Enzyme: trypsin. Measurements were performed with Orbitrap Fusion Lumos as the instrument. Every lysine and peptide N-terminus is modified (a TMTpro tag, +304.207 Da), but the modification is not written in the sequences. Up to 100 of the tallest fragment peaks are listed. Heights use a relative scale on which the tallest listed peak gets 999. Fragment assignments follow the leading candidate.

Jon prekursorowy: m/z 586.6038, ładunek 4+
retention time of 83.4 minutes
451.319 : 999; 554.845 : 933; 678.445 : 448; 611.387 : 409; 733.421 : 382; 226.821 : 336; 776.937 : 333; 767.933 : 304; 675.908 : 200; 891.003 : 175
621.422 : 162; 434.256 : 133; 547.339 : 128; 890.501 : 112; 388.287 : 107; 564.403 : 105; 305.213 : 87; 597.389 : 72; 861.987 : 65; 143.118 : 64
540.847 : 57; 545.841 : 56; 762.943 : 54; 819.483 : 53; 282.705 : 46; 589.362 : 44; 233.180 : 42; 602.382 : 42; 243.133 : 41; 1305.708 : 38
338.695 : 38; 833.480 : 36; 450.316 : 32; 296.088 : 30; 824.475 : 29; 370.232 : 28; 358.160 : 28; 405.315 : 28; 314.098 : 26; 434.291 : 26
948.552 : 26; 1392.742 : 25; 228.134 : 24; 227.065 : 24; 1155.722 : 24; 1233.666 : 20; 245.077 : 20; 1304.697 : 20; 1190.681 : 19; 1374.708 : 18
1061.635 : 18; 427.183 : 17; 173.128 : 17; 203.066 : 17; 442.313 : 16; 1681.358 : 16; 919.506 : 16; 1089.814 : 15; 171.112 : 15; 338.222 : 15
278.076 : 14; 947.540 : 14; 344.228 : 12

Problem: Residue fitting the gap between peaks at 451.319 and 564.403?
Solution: Here the gap is 113.084, a match for leucine or isoleucine (L/I) with its residue mass of 113.084.

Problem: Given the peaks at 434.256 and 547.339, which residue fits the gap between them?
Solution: The separation is 113.083, consistent with leucine or isoleucine (L/I) at residue mass 113.084.

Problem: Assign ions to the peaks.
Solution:
| m/z | ion |
|---|---|
| 143.118 | internal LG-CO |
| 171.112 | internal LG |
| 203.066 | internal N[+0.9840]S |
| 227.065 | internal EN[+0.9840]-H2O |
| 228.134 | internal LGG |
| 243.133 | internal LE |
| 245.077 | internal EN[+0.9840] |
| 282.705 | y_2++ |
| 305.213 | intact tag |
| 358.160 | internal LEN[+0.9840] |
| 434.256 | b_1 |
| 434.291 | y_1-NH3 |
| 451.319 | y_1 |
| 545.841 | b_4-H2O++ |
| 547.339 | b_2 |
| 554.845 | b_4++ |
| 564.403 | y_2 |
| 602.382 | b_5-H2O++ |
| 611.387 | b_5++ |
| 621.422 | y_3 |
| 675.908 | b_6++ |
| 678.445 | y_4 |
| 733.421 | b_7++ |
| 767.933 | b_8-H2O++ |
| 776.937 | b_8++ |
| 824.475 | b_9-H2O++ |
| 833.480 | b_9++ |
| 861.987 | b_10++ |
| 890.501 | b_11++ |
| 891.003 | b_11++ isotope |

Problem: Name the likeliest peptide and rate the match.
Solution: ELEKLEN[+0.9840]SLGGIK 99%

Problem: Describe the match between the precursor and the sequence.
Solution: Against the calculated m/z of 586.6042, the error is -0.8 ppm.